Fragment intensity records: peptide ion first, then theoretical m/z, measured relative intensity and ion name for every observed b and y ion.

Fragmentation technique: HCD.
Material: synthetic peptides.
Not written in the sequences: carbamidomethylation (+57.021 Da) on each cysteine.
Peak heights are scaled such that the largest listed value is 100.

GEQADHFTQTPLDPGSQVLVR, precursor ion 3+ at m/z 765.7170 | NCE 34
peak 175.119 I=9 y1
peak 187.071 I=3 b2
peak 274.187 I=2 y2
peak 315.130 I=3 b3
peak 386.167 I=1 b4
peak 387.271 I=5 y3
peak 428.256 I=19 y8 2+
peak 443.688 I=1 b8 2+
peak 485.769 I=2 y9 2+
peak 486.340 I=4 y4
peak 507.717 I=1 b9 2+
peak 558.241 I=2 b10 2+
peak 590.838 I=4 y11 2+
peak 606.768 I=1 b11 2+
peak 614.398 I=3 y5
peak 638.253 I=7 b6
peak 701.430 I=7 y6
peak 758.452 I=16 y7
peak 785.321 I=9 b7
peak 855.505 I=100 y8
peak 886.369 I=7 b8
peak 970.532 I=18 y9
peak 1014.428 I=10 b9
peak 1083.616 I=5 y10
peak 1115.475 I=11 b10
peak 1180.668 I=13 y11
peak 1281.716 I=1 y12
peak 1325.612 I=1 b12
peak 1440.639 I=5 b13

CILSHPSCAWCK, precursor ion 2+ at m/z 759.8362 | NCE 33
peak 147.113 I=21 y1
peak 274.122 I=63 b2
peak 307.143 I=66 y2
peak 387.206 I=15 b3
peak 474.238 I=9 b4
peak 493.223 I=15 y3
peak 523.221 I=7 y8 2+
peak 564.260 I=9 y4
peak 611.297 I=16 b5
peak 623.279 I=7 y10 2+
peak 724.291 I=8 y5
peak 811.323 I=10 y6
peak 908.375 I=100 y7
peak 955.412 I=6 b8
peak 1026.450 I=24 b9
peak 1045.434 I=18 y8
peak 1132.466 I=22 y9
peak 1212.529 I=10 b10
peak 1245.550 I=23 y10
peak 1372.560 I=6 b11

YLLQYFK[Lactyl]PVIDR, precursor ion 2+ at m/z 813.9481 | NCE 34
peak 175.119 I=34 y1
peak 277.155 I=65 b2
peak 290.146 I=6 y2
peak 390.239 I=11 b3
peak 403.230 I=5 y3
peak 502.298 I=3 y4
peak 518.297 I=4 b4
peak 599.351 I=78 y5
peak 681.361 I=3 b5
peak 799.467 I=35 y6
peak 946.536 I=80 y7
peak 1109.599 I=100 y8
peak 1237.658 I=47 y9
peak 1350.742 I=29 y10
peak 1463.826 I=2 y11

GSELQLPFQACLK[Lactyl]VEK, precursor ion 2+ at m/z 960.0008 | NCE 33
peak 145.061 I=27 b2
peak 147.113 I=100 y1
peak 274.103 I=91 b3
peak 276.155 I=25 y2
peak 375.224 I=16 y3
peak 387.187 I=85 b4
peak 515.246 I=52 b5
peak 575.340 I=45 y4
peak 628.330 I=37 b6
peak 688.424 I=35 y5
peak 1000.510 I=15 b9
peak 1532.814 I=55 y12

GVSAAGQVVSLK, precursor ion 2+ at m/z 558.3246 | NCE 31
peak 147.113 I=37 y1
peak 157.097 I=94 b2
peak 244.129 I=35 b3
peak 260.197 I=12 y2
peak 315.166 I=11 b4
peak 337.216 I=4 y6 2+
peak 347.229 I=48 y3
peak 365.727 I=3 y7 2+
peak 386.203 I=9 b5
peak 401.245 I=20 y8 2+
peak 436.764 I=2 y9 2+
peak 443.225 I=2 b6
peak 446.297 I=29 y4
peak 480.280 I=1 y10 2+
peak 545.366 I=18 y5
peak 571.283 I=1 b7
peak 670.352 I=4 b8
peak 673.424 I=10 y6
peak 730.446 I=93 y7
peak 769.420 I=1 b9
peak 801.483 I=100 y8
peak 872.520 I=32 y9
peak 959.552 I=77 y10
peak 969.536 I=1 b11

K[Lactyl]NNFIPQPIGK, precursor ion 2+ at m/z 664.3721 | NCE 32
peak 147.113 I=24 y1
peak 204.134 I=27 y2
peak 315.166 I=34 b2
peak 320.195 I=1 y6 2+
peak 414.271 I=74 y4
peak 429.209 I=25 b3
peak 457.740 I=1 b7 2+
peak 576.278 I=33 b4
peak 639.382 I=100 y6
peak 689.362 I=17 b5
peak 752.466 I=16 y7
peak 786.414 I=4 b6
peak 899.535 I=2 y8
peak 914.473 I=1 b7
peak 1011.526 I=3 b8
peak 1013.578 I=13 y9
peak 1127.621 I=3 y10